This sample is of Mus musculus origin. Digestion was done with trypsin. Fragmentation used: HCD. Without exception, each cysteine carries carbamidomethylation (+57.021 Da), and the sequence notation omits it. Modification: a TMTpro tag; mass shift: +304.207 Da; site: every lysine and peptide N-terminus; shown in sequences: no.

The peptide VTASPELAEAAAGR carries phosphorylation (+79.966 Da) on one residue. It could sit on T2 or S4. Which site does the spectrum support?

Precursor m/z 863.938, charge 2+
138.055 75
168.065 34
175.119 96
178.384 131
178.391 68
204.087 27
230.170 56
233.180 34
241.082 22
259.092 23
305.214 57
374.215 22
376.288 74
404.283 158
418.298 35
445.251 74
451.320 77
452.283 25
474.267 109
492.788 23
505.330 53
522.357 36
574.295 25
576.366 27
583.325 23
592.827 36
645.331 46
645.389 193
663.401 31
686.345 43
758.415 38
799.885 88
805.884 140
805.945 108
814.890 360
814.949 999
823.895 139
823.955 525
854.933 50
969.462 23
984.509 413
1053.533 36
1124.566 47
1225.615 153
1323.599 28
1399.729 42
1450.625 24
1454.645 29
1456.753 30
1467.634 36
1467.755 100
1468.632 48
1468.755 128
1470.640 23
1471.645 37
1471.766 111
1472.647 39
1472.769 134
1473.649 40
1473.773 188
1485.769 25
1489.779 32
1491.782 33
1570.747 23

S4 carries the modification: VTAS[Phospho]PELAEAAAGR. Looking at b(2) at 505.330 and b(3) at 576.366, the match is with S4, not with T2.

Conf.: secure
Identified fragments:
- 175.119: y(1)
- 305.214: cleaved tag
- 374.215: y(4)
- 376.288: a(1)
- 404.283: b(1)
- 445.251: y(5)
- 505.330: b(2)
- 574.295: y(6)
- 576.366: b(3)
- 645.331: y(7)
- 645.389: b(4)-98
- 758.415: y(8)
- 814.949: p-98^2
- 854.933: p-18^2
- 969.462: b(6)
- 984.509: y(10)
- 1053.533: y(11)-98
- 1124.566: y(12)-98
- 1225.615: y(13)-98
- 1323.599: y(13)